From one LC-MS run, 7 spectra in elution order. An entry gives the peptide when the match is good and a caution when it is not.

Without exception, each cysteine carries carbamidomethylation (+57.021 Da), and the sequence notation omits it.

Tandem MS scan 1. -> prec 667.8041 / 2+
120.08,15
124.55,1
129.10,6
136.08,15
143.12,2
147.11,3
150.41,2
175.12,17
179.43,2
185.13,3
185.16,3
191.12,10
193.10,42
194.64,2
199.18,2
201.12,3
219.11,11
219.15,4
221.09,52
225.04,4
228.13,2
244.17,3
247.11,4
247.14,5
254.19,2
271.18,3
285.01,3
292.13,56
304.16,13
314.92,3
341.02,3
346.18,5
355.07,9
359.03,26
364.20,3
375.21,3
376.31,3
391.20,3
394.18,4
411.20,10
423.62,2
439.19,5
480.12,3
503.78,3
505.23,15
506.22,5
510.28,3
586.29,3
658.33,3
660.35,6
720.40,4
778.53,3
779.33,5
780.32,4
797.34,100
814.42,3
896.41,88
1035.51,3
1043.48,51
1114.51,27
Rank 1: GYAFVQ(deam)YSNER (60%) / GYAFVQYSN(deam)ER (40%)
These differ only in where the modification sits.
Peak identities for the first candidate:
797.34 → y6
896.41 → y7
292.13 → b3
221.09 → b2
1043.48 → y8
193.10 → a2
1114.51 → y9
175.12 → y1
120.08 → imm. F
505.23 → y4
136.08 → imm. Y
304.16 → y2
219.11 → internal AF
411.20 → a4
191.12 → internal AF-CO
247.14 → internal FV
439.19 → b4
779.33 → y6-H2O
219.15 → internal FV-CO

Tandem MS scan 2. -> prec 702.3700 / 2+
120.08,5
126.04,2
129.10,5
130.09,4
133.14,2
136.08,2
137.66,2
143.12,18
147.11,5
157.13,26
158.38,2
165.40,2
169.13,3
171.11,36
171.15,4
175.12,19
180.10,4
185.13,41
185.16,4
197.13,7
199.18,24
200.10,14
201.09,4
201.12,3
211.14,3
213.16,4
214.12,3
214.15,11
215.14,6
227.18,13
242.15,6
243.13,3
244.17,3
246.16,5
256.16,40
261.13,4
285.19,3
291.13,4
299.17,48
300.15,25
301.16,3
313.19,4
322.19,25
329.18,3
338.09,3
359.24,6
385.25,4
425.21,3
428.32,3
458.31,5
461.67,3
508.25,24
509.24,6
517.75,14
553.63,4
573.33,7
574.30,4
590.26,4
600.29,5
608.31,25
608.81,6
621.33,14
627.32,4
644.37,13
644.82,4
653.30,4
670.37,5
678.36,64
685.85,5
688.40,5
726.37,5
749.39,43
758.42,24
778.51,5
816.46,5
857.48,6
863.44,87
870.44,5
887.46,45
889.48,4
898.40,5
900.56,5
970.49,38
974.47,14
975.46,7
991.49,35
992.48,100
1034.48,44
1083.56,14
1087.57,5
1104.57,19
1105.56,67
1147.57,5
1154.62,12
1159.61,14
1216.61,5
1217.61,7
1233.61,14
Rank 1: VAQIQ(deam)NAGLGEFR (98%)
Modified residues: deamidation on Q5
Peak identities:
992.48 → y9
863.44 → y8
1105.56 → y10
678.36 → y6
299.17 → b3
749.39 → y7
171.11 → b2
322.19 → y2
608.31 → y11-H2O 2+
508.25 → y4
175.12 → y1
143.12 → a2
200.10 → internal AQ
974.47 → y9-H2O
1233.61 → y11
621.33 → y5
214.15 → internal QI-CO
975.46 → y9-NH3
242.15 → internal QI
608.81 → y11-NH3 2+
215.14 → internal IQ(deam)-CO
726.37 → b7
120.08 → imm. F
313.19 → internal AQI
243.13 → internal IQ(deam)

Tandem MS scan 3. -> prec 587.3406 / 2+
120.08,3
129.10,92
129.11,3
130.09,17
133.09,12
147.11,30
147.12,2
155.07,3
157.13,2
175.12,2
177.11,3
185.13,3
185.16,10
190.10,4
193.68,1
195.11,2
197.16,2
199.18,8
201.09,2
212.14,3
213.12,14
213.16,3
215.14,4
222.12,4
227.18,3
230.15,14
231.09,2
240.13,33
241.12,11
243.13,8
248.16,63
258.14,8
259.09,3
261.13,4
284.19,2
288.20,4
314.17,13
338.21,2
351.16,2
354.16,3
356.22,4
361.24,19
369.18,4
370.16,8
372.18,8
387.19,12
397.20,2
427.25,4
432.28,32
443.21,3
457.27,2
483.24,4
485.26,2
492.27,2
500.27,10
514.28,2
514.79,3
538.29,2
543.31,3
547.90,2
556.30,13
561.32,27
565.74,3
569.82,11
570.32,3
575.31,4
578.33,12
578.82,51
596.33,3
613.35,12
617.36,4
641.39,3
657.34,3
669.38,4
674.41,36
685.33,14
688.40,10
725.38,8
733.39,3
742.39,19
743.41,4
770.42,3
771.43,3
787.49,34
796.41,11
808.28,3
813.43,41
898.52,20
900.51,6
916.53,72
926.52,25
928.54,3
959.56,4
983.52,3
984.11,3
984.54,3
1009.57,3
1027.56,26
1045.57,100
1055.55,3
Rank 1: KQ(deam)ELLEALTK (99%)
Modified residues: deamidation on Q2
Peak identities:
1045.57 → y9
129.10 → y1-H2O
916.53 → y8
248.16 → y2
578.82 → p-NH3 2+
813.43 → b7
674.41 → y6
787.49 → y7
240.13 → b2-H2O
432.28 → y4
147.11 → y1
561.32 → y5
1027.56 → b9
926.52 → b8
898.52 → y8-H2O
361.24 → y3
742.39 → b6
130.09 → y1-NH3
230.15 → a2
314.17 → internal LEA
613.35 → b5
387.19 → b3
578.33 → p-H2O 2+
241.12 → b2-NH3
796.41 → b7-NH3
500.27 → b4
243.13 → internal EL
372.18 → internal Q(deam)EL
199.18 → internal LL-CO
370.16 → b3-NH3
258.14 → b2
427.25 → internal LLEA
356.22 → internal ELL
369.18 → b3-H2O
215.14 → internal LT
483.24 → b4-NH3
259.09 → internal Q(deam)E
185.13 → internal AL
596.33 → b5-NH3
514.79 → b9 2+ M+1
227.18 → internal LL
543.31 → y5-H2O
354.16 → internal Q(deam)EL-H2O
514.28 → b9 2+
338.21 → internal ELL-H2O
485.26 → internal Q(deam)ELL
201.09 → internal EA
157.13 → internal AL-CO

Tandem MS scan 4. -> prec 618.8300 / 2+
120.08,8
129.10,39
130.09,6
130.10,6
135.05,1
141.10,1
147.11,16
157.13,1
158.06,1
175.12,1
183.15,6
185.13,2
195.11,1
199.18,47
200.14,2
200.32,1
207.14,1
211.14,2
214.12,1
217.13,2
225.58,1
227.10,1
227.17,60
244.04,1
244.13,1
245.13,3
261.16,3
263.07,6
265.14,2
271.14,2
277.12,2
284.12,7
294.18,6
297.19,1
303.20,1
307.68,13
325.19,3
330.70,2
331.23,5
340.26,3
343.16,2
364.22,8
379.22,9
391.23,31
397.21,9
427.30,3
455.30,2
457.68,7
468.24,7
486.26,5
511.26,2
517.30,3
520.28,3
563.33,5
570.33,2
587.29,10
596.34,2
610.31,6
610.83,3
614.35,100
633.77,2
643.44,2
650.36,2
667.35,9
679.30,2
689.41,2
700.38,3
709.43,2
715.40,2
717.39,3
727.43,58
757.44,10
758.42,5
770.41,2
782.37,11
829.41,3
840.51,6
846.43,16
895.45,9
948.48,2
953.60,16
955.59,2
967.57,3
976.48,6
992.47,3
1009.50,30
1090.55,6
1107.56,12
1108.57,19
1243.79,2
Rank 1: KVNIDFEPFK (90%)
Modified residues: none
Peak identities:
129.10 → y1-H2O
391.23 → y3
1009.50 → y8
1108.57 → y9
147.11 → y1
846.43 → b7
782.37 → y6
895.45 → y7
667.35 → y5
120.08 → imm. F
610.31 → p-NH3 2+
1090.55 → b9
130.09 → y1-NH3
294.18 → y2
427.30 → a4
717.39 → b6
520.28 → y4
829.41 → b7-NH3
992.47 → y8-NH3
325.19 → b3-NH3
343.16 → internal NID
570.33 → b5
211.14 → b2-NH3
455.30 → b4

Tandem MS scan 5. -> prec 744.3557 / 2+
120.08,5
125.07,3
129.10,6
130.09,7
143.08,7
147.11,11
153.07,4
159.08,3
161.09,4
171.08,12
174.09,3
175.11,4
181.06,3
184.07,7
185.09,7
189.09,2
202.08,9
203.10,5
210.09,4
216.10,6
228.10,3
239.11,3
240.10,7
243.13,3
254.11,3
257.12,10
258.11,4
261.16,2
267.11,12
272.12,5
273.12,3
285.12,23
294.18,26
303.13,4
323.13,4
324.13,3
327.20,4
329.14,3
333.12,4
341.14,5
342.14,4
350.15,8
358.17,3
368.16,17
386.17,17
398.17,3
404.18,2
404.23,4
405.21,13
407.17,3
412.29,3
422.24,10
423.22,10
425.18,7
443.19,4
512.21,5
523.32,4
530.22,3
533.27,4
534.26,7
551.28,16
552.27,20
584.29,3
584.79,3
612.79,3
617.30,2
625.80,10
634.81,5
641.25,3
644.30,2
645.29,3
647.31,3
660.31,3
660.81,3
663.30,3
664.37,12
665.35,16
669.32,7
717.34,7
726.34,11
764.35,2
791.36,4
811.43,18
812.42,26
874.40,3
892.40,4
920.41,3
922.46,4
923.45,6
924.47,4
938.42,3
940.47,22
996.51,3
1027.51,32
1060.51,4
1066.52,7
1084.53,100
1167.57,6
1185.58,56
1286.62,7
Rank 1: GGSTTGSQ(deam)FLEQFK (95%)
Modified residues: deamidation on Q8
Peak identities:
1084.53 → y9
1185.58 → y10
1027.51 → y8
294.18 → y2
285.12 → b4-H2O
940.47 → y7
811.43 → y6
386.17 → b5-H2O
551.28 → y4
405.21 → y3-NH3
664.37 → y5
171.08 → internal ST-H2O
147.11 → y1
422.24 → y3
202.08 → b3
185.09 → internal TT-H2O
534.26 → y4-NH3
1066.52 → y9-H2O
240.10 → internal EQ-H2O
130.09 → y1-NH3
184.07 → b3-H2O
1286.62 → y11
923.45 → y7-NH3
1167.57 → y10-H2O
129.10 → y1-H2O
203.10 → internal TT
634.81 → y11-H2O 2+
120.08 → imm. F
533.27 → y4-H2O
404.23 → y3-H2O
258.11 → internal EQ
922.46 → y7-H2O
175.11 → internal TT-CO
443.19 → b6-H2O
303.13 → b4
161.09 → internal ST-CO
159.08 → internal TG
530.22 → b7-H2O
584.79 → y10-H2O 2+ M+1
584.29 → y10-H2O 2+
174.09 → a3
243.13 → internal LE
189.09 → internal ST
404.18 → b5
261.16 → internal FL

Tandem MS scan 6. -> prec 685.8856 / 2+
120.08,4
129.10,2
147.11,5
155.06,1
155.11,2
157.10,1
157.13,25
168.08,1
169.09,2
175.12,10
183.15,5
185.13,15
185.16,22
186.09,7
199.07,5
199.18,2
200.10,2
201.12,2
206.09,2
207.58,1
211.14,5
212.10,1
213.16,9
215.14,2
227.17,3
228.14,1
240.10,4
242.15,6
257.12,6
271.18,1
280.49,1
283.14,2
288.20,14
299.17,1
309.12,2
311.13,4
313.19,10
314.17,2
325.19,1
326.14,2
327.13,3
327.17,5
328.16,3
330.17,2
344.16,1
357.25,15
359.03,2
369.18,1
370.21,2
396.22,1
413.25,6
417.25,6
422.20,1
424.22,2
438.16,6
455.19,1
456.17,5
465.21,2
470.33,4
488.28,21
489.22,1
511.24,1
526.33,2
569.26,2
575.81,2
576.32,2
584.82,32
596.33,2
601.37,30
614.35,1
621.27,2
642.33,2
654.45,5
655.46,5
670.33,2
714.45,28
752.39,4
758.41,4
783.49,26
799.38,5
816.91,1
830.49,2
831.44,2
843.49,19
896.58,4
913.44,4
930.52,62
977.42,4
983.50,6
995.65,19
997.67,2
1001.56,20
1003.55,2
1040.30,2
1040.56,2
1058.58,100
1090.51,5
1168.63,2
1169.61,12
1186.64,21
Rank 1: ALQGASQ(deam)IIAEIR (99%)
Modified residues: deamidation on Q7
Peak identities:
1058.58 → y10
930.52 → y8
584.82 → y11-H2O 2+
601.37 → y5
714.45 → y6
157.13 → a2
488.28 → y4
1186.64 → y11
1001.56 → y9
843.49 → y7
185.13 → b2
288.20 → y2
1169.61 → y11-NH3
313.19 → b3
175.12 → y1
186.09 → internal QG
257.12 → internal QGA
413.25 → y7-H2O 2+
417.25 → y3
242.15 → internal LQ
752.39 → b8-H2O
227.17 → internal II
370.21 → b4
330.17 → internal SQ(deam)I
199.18 → internal II-CO
1168.63 → y11-H2O
424.22 → b5-NH3
314.17 → internal IAE
344.16 → internal QGAS
299.17 → internal LQG
271.18 → y2-NH3

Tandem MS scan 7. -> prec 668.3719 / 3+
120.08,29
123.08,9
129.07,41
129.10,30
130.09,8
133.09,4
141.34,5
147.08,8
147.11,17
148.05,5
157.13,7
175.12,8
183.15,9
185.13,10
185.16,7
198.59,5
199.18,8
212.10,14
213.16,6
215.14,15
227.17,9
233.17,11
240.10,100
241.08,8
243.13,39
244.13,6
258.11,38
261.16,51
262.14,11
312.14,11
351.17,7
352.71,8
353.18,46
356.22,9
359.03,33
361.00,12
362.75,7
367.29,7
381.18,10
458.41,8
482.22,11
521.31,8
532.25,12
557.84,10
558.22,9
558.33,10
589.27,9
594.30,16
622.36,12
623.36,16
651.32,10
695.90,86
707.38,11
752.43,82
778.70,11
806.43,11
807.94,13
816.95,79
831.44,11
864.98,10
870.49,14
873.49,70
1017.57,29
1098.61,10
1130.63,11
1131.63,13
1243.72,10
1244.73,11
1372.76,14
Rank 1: EQLELFQ(deam)NIRPLFINK (55%) / EQLELFQN(deam)IRPLFINK (40%)
These differ only in where the modification sits.
Peak identities for the first candidate:
240.10 → b2-H2O
695.90 → y11 2+
752.43 → y12 2+
816.95 → y13 2+
873.49 → y14 2+
261.16 → y2
353.18 → b3-H2O
243.13 → internal LE
258.11 → b2
129.10 → y1-H2O
120.08 → imm. F
147.11 → y1
215.14 → internal LE-CO
807.94 → y13-H2O 2+
622.36 → y10 2+
1244.73 → y10 M+1
806.43 → b13-H2O 2+
482.22 → b4-H2O
1243.72 → y10
557.84 → y9 2+
864.98 → y14-NH3 2+
356.22 → internal LEL
521.31 → y4
241.08 → b2-NH3
130.09 → y1-NH3
244.13 → y2-NH3

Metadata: Source species: Homo sapiens. Sample conditions: run type: fraction series; strain: HEK293; material: cells; fraction: 15. Protease used: trypsin. These are HCD spectra.